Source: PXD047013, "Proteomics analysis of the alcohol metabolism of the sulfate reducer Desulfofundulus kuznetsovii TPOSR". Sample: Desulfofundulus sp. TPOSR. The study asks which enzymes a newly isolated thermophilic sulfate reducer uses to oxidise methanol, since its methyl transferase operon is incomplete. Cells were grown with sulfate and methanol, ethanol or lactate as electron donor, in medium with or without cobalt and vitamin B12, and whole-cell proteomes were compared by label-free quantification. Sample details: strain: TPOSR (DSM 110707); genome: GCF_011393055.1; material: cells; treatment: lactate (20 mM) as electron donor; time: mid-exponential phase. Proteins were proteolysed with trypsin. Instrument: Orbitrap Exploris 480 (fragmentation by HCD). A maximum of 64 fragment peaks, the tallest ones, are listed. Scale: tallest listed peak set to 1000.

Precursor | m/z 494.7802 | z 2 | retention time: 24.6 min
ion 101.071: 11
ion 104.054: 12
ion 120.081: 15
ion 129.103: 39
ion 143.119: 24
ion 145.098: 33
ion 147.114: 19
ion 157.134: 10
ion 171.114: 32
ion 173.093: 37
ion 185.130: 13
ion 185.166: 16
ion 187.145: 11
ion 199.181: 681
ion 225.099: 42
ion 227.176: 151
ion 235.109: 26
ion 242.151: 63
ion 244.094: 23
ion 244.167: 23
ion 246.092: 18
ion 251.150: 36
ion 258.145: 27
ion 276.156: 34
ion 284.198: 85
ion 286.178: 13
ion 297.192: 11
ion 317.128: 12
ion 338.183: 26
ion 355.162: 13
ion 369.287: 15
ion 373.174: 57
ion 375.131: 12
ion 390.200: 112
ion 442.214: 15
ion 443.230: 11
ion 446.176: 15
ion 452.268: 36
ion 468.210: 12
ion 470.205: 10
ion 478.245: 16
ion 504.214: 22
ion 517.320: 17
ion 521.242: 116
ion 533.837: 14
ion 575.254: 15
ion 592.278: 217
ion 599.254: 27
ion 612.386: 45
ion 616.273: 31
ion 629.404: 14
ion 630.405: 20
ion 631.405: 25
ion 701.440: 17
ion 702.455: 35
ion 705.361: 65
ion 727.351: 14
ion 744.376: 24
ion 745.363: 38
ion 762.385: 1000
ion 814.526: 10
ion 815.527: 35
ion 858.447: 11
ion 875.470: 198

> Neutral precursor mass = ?
Applying (m/z − 1.00728) × 2 yields 987.546 Da.

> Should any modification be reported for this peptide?
None.

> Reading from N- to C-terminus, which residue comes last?
Lysine, K.

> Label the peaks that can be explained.
- 762.385: y7
- 199.181: a2
- 592.278: y5
- 875.470: y8
- 227.176: b2
- 521.242: y4
- 390.200: y3
- 284.198: b3
- 705.361: y6
- 242.151: int(GLA)
- 373.174: y3-NH3
- 129.103: y1-H2O
- 745.363: y7-NH3
- 276.156: y2
- 171.114: int(IG)
- 258.145: y2-H2O
- 143.119: int(IG-CO)
- 744.376: y7-H2O
- 244.094: int(NE)
- 504.214: y4-NH3
- 147.114: y1
- 246.092: int(MN)
- 575.254: y5-NH3
- 185.130: int(LA)
- 104.054: Imm-M
- 317.128: int(AMN)
- 858.447: y8-NH3
- 157.134: int(LA-CO)

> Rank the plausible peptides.
IIGLAMNEK
Reliability: 0.99

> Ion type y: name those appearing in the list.
y1, y2, y3, y4, y5, y6, y7 and y8.

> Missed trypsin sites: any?
Missed cleavages: none.

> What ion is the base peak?
At m/z 762.385 the ion is y7, which denotes the last 7 residues (GLAMNEK), charge 1+.

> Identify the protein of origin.
Methyltetrahydrofolate--corrinoid methyltransferase (GFC01_12460, A0A6N7ISZ0, Desulfofundulus thermobenzoicus), residues 121 to 129; it is shared, with other genes numbering 1.